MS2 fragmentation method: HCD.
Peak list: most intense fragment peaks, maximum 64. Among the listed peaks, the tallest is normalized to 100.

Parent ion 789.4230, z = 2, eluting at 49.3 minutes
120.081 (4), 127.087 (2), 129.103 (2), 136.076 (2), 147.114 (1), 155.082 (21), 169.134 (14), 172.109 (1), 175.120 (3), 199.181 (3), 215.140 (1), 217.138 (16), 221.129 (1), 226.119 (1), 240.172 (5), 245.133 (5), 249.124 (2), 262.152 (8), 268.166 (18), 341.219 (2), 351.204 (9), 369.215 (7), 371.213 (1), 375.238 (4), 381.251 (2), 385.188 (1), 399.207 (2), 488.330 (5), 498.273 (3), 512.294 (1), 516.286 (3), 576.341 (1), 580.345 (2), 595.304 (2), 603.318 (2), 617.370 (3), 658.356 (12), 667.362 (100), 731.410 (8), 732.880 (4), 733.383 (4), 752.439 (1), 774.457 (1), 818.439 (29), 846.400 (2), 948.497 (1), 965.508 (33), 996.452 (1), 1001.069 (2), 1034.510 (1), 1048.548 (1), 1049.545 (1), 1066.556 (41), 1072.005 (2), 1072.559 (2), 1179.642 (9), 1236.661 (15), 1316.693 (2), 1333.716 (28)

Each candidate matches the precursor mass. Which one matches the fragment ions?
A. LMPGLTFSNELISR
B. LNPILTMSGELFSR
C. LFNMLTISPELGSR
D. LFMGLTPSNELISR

Answer A: LMPGLTFSNELISR. A count of matched b and y ions gives 17 for A, 4 for B, 5 for C and 8 for D.

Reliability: 99%
Explained peaks:
immonium F: 120.08
int PG-CO: 127.09
int PG: 155.08
y1: 175.12
int LT: 215.14
a2: 217.14
int TF-CO: 221.13
b2: 245.13
int TF: 249.12
y2: 262.15
int PGL: 268.17
int PGLT: 369.22
a4: 371.21
y3: 375.24
b4: 399.21
b5: 512.29
int PGLTF: 516.29
int PGLTFS: 603.32
y5: 617.37
y12-H2O²⁺: 658.36
y12²⁺: 667.36
y6: 731.41
y13²⁺: 732.88
y13²⁺ isotope: 733.38
y7: 818.44
y8: 965.51
y9-H2O: 1048.55
y9-H2O isotope: 1049.55
y9: 1066.56
y10: 1179.64
y11: 1236.66
b12: 1316.69
y12: 1333.72